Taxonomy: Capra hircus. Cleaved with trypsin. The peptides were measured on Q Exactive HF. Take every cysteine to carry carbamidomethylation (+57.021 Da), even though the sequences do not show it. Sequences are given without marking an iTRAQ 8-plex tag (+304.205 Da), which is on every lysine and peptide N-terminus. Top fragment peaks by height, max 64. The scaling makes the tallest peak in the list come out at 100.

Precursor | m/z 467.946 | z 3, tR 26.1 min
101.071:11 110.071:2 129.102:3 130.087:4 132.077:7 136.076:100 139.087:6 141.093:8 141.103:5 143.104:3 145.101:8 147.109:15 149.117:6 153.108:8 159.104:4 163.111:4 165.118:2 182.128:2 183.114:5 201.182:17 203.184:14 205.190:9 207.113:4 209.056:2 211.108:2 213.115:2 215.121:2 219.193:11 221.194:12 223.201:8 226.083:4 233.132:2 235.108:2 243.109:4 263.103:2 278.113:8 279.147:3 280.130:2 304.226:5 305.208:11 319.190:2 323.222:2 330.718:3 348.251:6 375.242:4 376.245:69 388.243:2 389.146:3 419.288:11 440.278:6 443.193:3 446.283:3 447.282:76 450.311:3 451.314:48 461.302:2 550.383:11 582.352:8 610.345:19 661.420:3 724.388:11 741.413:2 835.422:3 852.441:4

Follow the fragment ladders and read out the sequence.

Precursor record: m/z 467.946 | charge 3+ | neutral mass 1400.816 Da.

For the b series, read from the N-terminus and start from a proton (1.007):
b1 376.245: +375.238 = A with the terminal +304.21
b2 447.282: +71.037 = A
b3 610.345: +163.063 = Y
b4 724.388: +114.043 = N
b5 852.441: +128.053 = Q
Mass difference, last b ion to MH+ minus H2O: 531.37 = a gap that could be K(+304.21) + V

Together the steps give AAYNQ(531.37 Da), with each open stretch written as its mass.

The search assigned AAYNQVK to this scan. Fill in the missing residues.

VK(itraq8) accounts for the 531.37 gap (calc. 531.369).
Calculated mass 1400.824 Da; observed 1400.816 Da.

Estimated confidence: 0.98
Peaks accounted for:
101.071: imm Q
136.076: imm Y
243.109: internal-NQ
278.113: internal-YN
305.208: tag ion
348.251: a1
376.245: b1
419.288: a2
447.282: b2
451.314: y1
550.383: y2
582.352: a3
610.345: b3
661.420: y3-NH3
724.388: b4
835.422: b5-NH3
852.441: b5